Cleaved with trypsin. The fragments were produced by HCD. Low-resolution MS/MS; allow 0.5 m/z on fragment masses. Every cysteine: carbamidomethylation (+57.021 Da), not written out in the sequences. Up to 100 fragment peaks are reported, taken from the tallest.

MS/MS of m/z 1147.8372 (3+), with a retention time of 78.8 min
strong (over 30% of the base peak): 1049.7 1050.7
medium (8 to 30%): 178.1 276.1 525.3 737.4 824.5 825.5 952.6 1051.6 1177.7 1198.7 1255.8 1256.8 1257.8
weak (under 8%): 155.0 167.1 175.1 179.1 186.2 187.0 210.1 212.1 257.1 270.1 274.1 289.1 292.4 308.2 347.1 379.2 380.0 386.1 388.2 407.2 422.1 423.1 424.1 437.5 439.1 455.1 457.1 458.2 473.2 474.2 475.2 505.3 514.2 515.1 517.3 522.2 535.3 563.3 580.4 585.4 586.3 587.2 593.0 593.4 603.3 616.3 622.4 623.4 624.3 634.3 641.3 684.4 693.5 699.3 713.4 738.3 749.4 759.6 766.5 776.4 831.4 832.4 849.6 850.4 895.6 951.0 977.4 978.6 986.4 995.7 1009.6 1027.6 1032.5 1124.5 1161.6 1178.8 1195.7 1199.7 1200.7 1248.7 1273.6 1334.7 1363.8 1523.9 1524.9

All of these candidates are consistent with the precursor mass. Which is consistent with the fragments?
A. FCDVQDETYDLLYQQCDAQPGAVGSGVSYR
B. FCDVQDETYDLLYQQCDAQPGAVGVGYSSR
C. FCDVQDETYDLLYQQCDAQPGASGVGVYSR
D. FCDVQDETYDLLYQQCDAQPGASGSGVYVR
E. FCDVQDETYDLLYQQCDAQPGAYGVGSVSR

D - FCDVQDETYDLLYQQCDAQPGASGSGVYVR.

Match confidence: 0.99
Fragment ions:
| m/z | ion |
|---|---|
| 175.1 | y1 |
| 308.2 | b2 |
| 423.1 | b3 |
| 437.5 | y3 |
| 522.2 | b4 |
| 525.3 | y11 2+ |
| 593.4 | y5 |
| 737.4 | y7 |
| 738.3 | y7 isotope |
| 824.5 | y8 |
| 825.5 | y8 isotope |
| 895.6 | y9 |
| 952.6 | y10 |
| 977.4 | b8-H2O |
| 978.6 | b8-H2O isotope |
| 1049.7 | y11 |
| 1050.7 | y11 isotope |
| 1177.7 | y12 |
| 1178.8 | y12 isotope |
| 1248.7 | y13 |
| 1273.6 | b10 |
| 1363.8 | y14 |
| 1523.9 | y15 |
| 1524.9 | y15 isotope |